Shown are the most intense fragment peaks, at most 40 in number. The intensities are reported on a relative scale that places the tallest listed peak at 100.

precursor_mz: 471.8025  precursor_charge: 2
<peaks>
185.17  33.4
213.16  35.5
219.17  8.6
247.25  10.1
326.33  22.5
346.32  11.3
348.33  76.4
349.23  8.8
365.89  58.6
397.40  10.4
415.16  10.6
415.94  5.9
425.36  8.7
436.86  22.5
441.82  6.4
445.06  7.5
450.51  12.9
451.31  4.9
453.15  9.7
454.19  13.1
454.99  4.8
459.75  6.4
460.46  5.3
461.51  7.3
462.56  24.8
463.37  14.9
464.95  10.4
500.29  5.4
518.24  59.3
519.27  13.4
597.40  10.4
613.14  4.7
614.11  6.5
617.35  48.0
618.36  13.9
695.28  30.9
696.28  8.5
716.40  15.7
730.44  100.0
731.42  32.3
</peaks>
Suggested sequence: LVLVGDKAK
Probability: 99%
Mods: none | Elemental formula: C43H79N11O12 | Error: -0.6 ppm | Share of listed intensity explained: 58% | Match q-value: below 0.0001 | Measured neutral mass: 941.590 Da | Stretches of unproven order: G5-D6, K7-K9
Peaks accounted for: a2 = 185.17, b2 = 213.16, b3 = 326.33, y3 = 346.32, y7 2+ = 365.89, y8 2+ = 415.16, b4 = 425.36, y5-H2O = 500.29, y5 = 518.24, y5 isotope = 519.27, b6 = 597.40, y6 = 617.35, y6 isotope = 618.36, y7 = 730.44, y7 isotope = 731.42

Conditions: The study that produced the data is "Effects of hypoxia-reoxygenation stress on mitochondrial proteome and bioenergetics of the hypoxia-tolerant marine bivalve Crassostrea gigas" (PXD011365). The specimen is from Magallana gigas. Conditions of this sample: material: gill mitochondria; extract: phosphoprotein-enriched mitochondrial proteins. Peptides were generated by digestion with trypsin. Low-resolution MS/MS; allow 0.5 m/z on fragment masses.